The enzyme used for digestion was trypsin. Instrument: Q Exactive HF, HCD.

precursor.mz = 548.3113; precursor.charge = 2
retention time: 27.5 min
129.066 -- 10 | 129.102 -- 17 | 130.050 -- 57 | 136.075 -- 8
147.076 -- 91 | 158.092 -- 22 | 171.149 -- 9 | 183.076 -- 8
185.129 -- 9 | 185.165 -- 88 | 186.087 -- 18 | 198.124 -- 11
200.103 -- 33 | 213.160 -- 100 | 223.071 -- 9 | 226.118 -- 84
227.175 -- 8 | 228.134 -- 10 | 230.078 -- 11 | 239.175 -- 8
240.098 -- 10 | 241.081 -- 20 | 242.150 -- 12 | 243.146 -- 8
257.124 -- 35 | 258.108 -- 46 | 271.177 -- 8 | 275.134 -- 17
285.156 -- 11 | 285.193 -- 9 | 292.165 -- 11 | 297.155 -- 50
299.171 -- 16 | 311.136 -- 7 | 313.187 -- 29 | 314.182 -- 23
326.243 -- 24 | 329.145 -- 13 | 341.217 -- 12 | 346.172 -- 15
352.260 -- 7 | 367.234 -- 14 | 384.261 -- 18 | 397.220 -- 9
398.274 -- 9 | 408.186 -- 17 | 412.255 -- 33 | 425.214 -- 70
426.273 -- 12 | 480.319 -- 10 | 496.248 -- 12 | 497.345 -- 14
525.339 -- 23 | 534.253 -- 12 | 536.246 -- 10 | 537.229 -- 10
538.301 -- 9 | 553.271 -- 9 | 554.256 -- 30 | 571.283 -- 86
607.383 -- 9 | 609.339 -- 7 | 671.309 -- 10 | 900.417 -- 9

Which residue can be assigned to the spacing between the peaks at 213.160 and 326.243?
Peak-to-peak difference 113.083; matches leucine or isoleucine (L/I), residue mass 113.084.

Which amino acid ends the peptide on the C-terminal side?
That is glutamine (Q).

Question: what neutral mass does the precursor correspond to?
1094.608 Da. Working: subtract the proton mass 1.00728 from the m/z, then multiply by 2.

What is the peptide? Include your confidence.
VLLAGAPQAQQ
Confidence in the match: 0.99

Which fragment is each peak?
- 213.160: b2
- 147.076: y1
- 185.165: a2
- 571.283: y5
- 226.118: internal PQ
- 425.214: internal PQAQ
- 130.050: y1-NH3
- 297.155: internal APQ
- 258.108: y2-NH3
- 257.124: y2-H2O
- 200.103: internal QA
- 554.256: y5-NH3
- 313.187: internal LAGA
- 326.243: b3
- 525.339: b6
- 275.134: y2
- 346.172: y3
- 497.345: a6
- 329.145: y3-NH3
- 242.150: internal LAG
- 198.124: internal PQ-CO
- 129.066: y1-H2O
- 185.129: internal LA
- 227.175: internal LL

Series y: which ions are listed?
y1, y2, y3 and y5.